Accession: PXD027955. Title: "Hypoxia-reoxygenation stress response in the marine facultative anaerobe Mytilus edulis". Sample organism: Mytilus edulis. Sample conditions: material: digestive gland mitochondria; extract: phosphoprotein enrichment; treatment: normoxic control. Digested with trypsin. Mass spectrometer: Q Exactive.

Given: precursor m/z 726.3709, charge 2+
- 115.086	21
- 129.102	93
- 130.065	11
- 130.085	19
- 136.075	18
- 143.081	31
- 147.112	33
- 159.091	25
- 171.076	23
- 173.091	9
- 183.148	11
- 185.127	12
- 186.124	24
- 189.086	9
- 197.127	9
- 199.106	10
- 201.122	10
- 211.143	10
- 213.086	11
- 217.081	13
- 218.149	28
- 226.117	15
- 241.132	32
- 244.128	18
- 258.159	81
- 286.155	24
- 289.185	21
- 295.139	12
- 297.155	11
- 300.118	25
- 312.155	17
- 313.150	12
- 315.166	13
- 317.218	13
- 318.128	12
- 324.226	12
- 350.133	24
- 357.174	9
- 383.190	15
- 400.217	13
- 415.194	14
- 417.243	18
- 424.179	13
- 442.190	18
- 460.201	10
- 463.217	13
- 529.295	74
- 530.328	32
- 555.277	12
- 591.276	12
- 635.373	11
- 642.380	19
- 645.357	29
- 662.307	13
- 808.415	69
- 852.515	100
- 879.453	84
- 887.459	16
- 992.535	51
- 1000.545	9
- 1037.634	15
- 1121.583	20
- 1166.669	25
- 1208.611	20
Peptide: AATSELAYDLQAAK
Assignment confidence: confident, 99%
Modifications: none; Elemental formula: C63H102N16O23; Precursor mass error: -2.2 ppm; Share of listed intensity explained: 52%; Cleavages seen: 12 of 13; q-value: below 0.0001; Source protein: FLOT (MEDL_56872, A0A8S3UFP1); Measured neutral mass: 1450.727 Da
Marked peaks: y1-H2O = 129.102, y8 = 879.453, y7 = 808.415, y9 = 992.535, y1 = 147.112, y5 = 530.328, b2 = 143.081, y6 = 645.357, y2 = 218.149, internal-TSE-H2O = 300.118, internal-AYD = 350.133, y3 = 289.185, a2 = 115.086, y10 = 1121.583, y11 = 1208.611, y1-NH3 = 130.085, b3 = 244.128, y4 = 417.243, b5-H2O = 442.190, Imm-Y = 136.075, b3-H2O = 226.117, y4-NH3 = 400.217, internal-LAYD = 463.217, b6-H2O = 555.277, internal-TSE = 318.128, b4-H2O = 313.150, y2-NH3 = 201.122, b5 = 460.201, internal-DLQ = 357.174